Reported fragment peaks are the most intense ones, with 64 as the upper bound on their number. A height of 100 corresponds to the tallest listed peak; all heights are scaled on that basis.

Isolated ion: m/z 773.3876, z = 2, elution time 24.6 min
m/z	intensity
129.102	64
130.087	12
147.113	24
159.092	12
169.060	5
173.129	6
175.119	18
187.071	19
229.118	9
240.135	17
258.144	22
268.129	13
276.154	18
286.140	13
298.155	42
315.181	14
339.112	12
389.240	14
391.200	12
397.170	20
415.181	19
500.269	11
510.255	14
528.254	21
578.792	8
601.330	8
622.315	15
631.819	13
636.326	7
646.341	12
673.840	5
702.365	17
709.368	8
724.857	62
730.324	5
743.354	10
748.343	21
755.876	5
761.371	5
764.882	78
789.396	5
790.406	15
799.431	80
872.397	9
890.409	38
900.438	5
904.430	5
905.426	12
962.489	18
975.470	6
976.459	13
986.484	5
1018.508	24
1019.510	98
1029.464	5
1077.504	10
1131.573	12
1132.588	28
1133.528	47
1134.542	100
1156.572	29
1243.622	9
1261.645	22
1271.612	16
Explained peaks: y1 +K = 147.11, y2 +E = 276.15, y3 +L = 389.24, y5 +EQ = 646.34, y6 +D = 761.37, y7 +E = 890.41, y8 +K = 1018.51, y9 +L = 1131.57, b2 +EG = 187.07, b3 +V = 286.14, b4 +E = 415.18, b8 = 900.44, b9 +E = 1029.46, y1-H2O = 129.10, y1-NH3 = 130.09, y4-NH3 = 500.27, y6-H2O = 743.35, y7-H2O = 872.40, y10-NH3 = 1243.62, y10-NH3(2+) = 622.32, b2-H2O = 169.06, b3-H2O = 268.13, b4-H2O = 397.17, b5-H2O = 510.26, a3 = 258.14, parent-NH3(2+) = 764.88
Sequence: EGVELKEDEQLEK (prob. 0.99)
Modified residues: none | Bond coverage: 11 of 12 | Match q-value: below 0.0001 | Organism: Sordaria macrospora | Neutral mass: 1544.761 Da | Order not shown by the fragments: E1-G2
Another precursor seems to contribute: KFDHGYPTPSLER, 2+, precursor 773.88. Ions: y1 = 175.12, b3 = 391.20, b4 = 528.25, y5 = 601.33, b6 = 748.34, y7 = 799.43, y8 = 962.49, y9 = 1019.51, y10 = 1156.57

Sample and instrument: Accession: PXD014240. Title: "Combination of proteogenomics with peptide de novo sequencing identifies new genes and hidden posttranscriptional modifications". This sample is of Sordaria macrospora origin. Experimental condition: strain: R19027 (wild type); genotype: wild type; genome: PRJNA391581; material: mycelium; time: 7 days; medium: BMM liquid medium; method: trypsin digestion, pH 8. Digestion: trypsin.